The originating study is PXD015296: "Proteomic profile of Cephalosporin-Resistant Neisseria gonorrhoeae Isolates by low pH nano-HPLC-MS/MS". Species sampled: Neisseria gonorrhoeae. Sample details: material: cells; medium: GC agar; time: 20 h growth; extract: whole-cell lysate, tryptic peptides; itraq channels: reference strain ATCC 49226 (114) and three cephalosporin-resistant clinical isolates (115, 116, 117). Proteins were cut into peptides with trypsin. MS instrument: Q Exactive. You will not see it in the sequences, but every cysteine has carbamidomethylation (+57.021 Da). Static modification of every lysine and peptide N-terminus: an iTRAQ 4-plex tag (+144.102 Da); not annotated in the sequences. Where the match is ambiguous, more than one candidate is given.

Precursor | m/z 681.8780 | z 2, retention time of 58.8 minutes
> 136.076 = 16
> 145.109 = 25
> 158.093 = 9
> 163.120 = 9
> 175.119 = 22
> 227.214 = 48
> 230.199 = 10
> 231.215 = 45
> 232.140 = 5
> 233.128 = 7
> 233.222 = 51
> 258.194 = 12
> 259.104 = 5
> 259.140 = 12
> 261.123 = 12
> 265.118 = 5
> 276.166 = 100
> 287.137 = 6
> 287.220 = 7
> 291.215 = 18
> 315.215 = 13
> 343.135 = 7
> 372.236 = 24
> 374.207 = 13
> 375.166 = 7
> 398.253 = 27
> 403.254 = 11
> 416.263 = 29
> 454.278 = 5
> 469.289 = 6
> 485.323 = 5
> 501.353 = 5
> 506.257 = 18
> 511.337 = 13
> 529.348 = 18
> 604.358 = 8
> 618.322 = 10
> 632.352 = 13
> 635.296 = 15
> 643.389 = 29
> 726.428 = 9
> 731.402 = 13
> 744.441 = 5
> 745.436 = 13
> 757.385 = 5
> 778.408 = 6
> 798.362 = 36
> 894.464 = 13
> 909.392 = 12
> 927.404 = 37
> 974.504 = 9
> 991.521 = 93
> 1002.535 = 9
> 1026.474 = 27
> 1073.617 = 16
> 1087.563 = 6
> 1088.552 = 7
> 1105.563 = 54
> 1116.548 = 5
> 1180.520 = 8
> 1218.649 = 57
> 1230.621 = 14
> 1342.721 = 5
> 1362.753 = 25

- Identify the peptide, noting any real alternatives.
  1) LNPYLINDTR 99%

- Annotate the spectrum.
  136.076 Y immonium | 145.109 tag ion | 158.093 y1-NH3 | 175.119 y1 | 230.199 a1 | 258.194 b1 | 259.140 y2-NH3 | 276.166 y2 | 372.236 b2 | 374.207 int PYL | 375.166 int NPY | 469.289 b3 | 604.358 a4 | 618.322 y5 | 632.352 b4 | 731.402 y6 | 745.436 b5 | 894.464 y7 | 991.521 y8 | 1105.563 y9 | 1362.753 precursor

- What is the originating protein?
  UDP-3-O-acyl-N-acetylglucosamine deacetylase (lpxC, Q5F569), residues 53 to 62.